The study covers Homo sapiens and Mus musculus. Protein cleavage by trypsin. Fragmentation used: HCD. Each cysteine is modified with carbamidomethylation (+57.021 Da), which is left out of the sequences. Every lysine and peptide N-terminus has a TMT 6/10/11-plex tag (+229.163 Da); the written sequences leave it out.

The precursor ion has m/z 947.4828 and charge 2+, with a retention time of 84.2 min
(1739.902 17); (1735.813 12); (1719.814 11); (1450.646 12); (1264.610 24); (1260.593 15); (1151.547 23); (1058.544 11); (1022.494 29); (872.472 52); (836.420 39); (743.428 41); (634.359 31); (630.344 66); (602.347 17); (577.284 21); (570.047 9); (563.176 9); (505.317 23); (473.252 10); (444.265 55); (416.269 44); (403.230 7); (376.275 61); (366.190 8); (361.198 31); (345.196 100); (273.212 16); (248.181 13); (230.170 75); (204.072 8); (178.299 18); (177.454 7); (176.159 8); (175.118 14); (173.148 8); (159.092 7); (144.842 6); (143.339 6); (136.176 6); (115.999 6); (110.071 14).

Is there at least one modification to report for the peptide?
No reportable modification.

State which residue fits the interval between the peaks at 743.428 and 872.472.
Spacing 129.044 -> glutamate (E), residue mass 129.043.

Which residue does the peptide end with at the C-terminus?
It is lysine (K).

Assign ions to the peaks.
m/z 159.092: immonium W
m/z 230.170: whole tag
m/z 345.196: b1
m/z 376.275: y1
m/z 416.269: a2
m/z 444.265: b2
m/z 505.317: y2
m/z 602.347: a3
m/z 630.344: b3
m/z 634.359: y3
m/z 743.428: b4
m/z 836.420: y5
m/z 872.472: b5
m/z 1022.494: y6
m/z 1058.544: b6
m/z 1151.547: y7
m/z 1264.610: y8

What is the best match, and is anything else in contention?
1) DVWLEWSDEEK	secure, 99%

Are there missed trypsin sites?
No.

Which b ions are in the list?
b1, b2, b3, b4, b5 and b6.